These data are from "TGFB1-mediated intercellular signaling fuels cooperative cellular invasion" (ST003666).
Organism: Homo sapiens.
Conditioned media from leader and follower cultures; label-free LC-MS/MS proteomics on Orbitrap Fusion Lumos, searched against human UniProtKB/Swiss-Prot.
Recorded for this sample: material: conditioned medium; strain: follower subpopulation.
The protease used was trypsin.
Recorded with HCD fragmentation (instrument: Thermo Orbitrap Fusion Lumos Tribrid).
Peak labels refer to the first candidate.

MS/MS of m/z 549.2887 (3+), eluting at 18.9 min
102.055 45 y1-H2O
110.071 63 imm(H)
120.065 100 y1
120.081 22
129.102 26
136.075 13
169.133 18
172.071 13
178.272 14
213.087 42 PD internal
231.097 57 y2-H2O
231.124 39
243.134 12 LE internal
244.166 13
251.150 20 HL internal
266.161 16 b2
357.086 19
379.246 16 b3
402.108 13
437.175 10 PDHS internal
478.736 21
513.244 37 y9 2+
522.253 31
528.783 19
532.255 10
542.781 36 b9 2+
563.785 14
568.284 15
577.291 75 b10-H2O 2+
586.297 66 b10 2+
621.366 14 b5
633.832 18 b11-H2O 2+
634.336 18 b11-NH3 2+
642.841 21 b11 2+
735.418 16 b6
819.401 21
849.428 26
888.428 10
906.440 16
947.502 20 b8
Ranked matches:
  KHLEINPDHSIIET - 99%
Mods: none; Theoretical neutral mass: 1644.8471 Da; Mass error: -1.7 ppm; Bonds covered: 9 of 13; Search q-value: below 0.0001; Taxon: Homo sapiens; Cleavage: one end was not made by the enzyme